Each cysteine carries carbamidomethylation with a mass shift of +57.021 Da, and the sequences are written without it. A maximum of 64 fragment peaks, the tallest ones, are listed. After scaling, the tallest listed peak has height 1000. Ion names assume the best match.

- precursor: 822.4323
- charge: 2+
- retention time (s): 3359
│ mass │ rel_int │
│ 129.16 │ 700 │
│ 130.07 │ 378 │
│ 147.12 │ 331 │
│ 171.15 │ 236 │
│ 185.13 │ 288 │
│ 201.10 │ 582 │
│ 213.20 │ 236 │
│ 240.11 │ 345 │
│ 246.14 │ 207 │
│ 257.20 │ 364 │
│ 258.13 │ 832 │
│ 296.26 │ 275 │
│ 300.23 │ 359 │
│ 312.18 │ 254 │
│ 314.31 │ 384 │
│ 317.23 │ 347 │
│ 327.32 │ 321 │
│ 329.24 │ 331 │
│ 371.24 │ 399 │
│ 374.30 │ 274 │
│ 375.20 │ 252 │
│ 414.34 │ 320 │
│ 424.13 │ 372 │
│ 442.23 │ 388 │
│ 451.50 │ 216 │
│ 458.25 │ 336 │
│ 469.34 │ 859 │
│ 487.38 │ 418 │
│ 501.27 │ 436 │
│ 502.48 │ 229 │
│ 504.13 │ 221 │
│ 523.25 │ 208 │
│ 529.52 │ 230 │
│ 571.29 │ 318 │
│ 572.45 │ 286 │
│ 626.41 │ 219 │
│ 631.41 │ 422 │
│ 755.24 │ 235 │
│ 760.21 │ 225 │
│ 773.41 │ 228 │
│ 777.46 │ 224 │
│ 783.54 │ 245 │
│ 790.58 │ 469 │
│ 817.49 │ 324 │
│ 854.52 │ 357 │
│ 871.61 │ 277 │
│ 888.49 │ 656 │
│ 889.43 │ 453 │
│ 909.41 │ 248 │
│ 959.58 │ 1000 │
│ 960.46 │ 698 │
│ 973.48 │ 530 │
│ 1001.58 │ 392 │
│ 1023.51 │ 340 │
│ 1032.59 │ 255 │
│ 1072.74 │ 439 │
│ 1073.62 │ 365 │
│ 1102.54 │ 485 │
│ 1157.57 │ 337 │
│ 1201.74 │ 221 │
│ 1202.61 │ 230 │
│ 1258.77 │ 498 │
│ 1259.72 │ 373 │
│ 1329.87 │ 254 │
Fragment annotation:
y2 +AR	246.14
y3 +A	317.23
y5 +AI	501.27
y8 +SND	817.49
y9 +A	888.49
y10 +A	959.58
y11 +I	1072.74
y12 +E	1201.74
y13 +G	1258.77
y14 +A	1329.87
b2 +EA	201.10
b3 +I	314.31
b5 +AG	442.23
b6 +E	571.29
b8 +IA	755.24
y9-NH3	871.61
b3-H2O	296.26
y9+i	889.43
y10+i	960.46
y11+i	1073.62
y13+i	1259.72
ID: EAIAGEIAASNDAIAAR at M+1 - favoured / M(ox)NLNHFEAIALVQK - outside chance

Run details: Taxon: Mycolicibacterium smegmatis. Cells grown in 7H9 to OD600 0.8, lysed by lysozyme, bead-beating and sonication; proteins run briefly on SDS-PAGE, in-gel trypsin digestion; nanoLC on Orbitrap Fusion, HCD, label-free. Cleavage enzyme: trypsin. Instrument: Orbitrap Fusion. Expect fragment mass errors of up to 0.5 m/z.